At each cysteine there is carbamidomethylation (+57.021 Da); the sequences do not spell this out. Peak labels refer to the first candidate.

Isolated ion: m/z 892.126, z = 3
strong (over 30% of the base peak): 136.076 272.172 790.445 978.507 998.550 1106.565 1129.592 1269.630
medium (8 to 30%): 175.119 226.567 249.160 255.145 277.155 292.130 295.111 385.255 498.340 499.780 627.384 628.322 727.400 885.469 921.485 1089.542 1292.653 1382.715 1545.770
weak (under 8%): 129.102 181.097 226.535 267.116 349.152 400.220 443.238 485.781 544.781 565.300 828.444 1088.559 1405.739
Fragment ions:
175.12  y1
272.17  y2
385.26  y3
498.34  y4
627.38  y5
790.45  y6
921.49  y7
978.51  y8
1106.57  y9
1269.63  y10
1382.72  y11
1545.77  y12
400.22  b4
727.40  b7
828.44  b8
885.47  b9
443.24  b9^2+
998.55  b10
499.78  b10^2+
1129.59  b11
565.30  b11^2+
1292.65  b12
1405.74  b13
255.15  y2-NH3
1089.54  y9-NH3
544.78  y9-H2O^2+
129.10  a2
249.16  YL-CO internal
267.12  MY-CO internal
277.16  YL internal
292.13  YQ internal
295.11  MY internal
349.15  YQG internal
136.08  imm(Y)
Rank 1: VGDKVEVTGIMYLYQGMYEILPR, probability 0.99
Mods: none
Molecular formula: C122H192N28O35S2
Intensity explained: 95%
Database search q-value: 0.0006
From protein: Nucleotide-binding protein (CBS1_07560, A0ABX5QSW8)
Location: 166-188
Taxon: Fervidobacterium changbaicum
Observed mass: 2673.356 Da
Residues the ladder does not order: V1-K4, V5-V7

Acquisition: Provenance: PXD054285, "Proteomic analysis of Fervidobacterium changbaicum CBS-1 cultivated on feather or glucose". The analysed material came from Fervidobacterium changbaicum. Conditions of this sample: strain: CBS-1; genome: CP026721. Peptides were generated by digestion with trypsin. Run on Orbitrap Exploris 480.